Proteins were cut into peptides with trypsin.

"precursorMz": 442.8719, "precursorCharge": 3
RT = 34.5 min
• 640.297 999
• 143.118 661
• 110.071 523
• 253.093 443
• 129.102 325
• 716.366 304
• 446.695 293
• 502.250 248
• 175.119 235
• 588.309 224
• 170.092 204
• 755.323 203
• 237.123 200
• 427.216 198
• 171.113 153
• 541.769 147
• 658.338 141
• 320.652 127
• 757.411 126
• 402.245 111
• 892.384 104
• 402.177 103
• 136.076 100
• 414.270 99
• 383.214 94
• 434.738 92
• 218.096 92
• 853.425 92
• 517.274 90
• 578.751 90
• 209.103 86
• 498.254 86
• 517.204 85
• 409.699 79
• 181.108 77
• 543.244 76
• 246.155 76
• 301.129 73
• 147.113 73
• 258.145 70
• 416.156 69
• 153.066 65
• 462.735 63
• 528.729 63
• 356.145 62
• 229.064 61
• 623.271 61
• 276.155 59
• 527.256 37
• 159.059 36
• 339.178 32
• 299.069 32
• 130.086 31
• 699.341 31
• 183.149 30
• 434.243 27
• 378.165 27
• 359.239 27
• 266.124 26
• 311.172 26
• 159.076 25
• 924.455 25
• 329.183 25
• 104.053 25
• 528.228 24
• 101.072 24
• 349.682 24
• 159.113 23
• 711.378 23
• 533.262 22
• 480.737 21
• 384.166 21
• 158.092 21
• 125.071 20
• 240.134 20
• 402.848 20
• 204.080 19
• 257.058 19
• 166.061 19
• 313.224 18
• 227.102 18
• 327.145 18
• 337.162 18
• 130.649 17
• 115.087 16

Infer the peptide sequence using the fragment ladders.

Converting the precursor at m/z 442.8719 (3+) to neutral mass gives 1325.594 Da.

Start at 19.018 (water plus a proton) and follow the y series from the C-terminus:
y1 175.119: +156.101 = R
y2 246.155: +71.036 = A
y3 383.214: +137.059 = H
y4 543.244: +160.030 = C(+57.02)
y5 640.297: +97.053 = P
y6 755.323: +115.026 = D
y7 892.384: +137.061 = H
From the end of the y ladder to the whole peptide (MH+): 434.22 = a gap that this step does not resolve

So far the sequence reads <434.22>HDPC[Carbamidomethyl]HAR, with masses in place of the unread parts.

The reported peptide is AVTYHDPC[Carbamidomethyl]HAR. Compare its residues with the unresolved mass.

- AVTY: calculated 434.217, observed 434.22
Peptide mass: 1325.594 Da (calculated).

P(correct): 0.99
Identified fragments:
110.071: H immonium
136.076: Y immonium
143.118: a2
158.092: y1-17
171.113: b2
175.119: y1
181.108: int HA-28
209.103: int HA
246.155: y2
253.093: int HD
301.129: int YH
320.652: y5^2+
378.165: y6^2+
383.214: y3
384.166: int TYH-18
402.177: int TYH
416.156: int YHD
446.695: y7^2+
517.204: int TYHD
528.228: y8^2+
543.244: y4
578.751: y9^2+
623.271: y5-17
640.297: y5
755.323: y6
892.384: y7